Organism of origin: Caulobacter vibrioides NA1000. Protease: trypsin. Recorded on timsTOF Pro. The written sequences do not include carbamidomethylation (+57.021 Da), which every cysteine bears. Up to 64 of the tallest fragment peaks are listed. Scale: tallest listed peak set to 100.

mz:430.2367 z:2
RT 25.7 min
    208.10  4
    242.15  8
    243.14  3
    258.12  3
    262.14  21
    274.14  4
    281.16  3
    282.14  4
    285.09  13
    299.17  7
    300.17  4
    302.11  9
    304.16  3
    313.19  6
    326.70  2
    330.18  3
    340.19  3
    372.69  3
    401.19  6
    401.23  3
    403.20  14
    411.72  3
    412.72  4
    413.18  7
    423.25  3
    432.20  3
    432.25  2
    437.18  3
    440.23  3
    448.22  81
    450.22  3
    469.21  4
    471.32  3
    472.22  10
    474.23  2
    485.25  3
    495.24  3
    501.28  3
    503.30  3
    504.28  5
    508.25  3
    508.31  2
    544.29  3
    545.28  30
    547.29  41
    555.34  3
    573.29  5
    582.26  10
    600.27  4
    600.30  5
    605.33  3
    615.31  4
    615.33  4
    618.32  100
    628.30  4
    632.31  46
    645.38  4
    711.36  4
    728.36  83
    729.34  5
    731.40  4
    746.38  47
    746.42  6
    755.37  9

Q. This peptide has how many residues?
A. 7 amino acid residues.

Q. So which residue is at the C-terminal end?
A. It is lysine (K).

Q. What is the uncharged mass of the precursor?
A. Mass (neutral) 858.459 Da, computed as (m/z − 1.00728) × 2.

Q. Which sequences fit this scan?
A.
- LQAVWDK	98%

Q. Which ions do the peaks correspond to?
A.
b2+	242.15
y2+	262.14
int QAV	299.17
int WD	302.11
b3+	313.19
y3+	448.22
int AVWD	472.22
y4+	547.29
y5-H2O+	600.30
y5+	618.32
y6-H2O+	728.36
y6+	746.38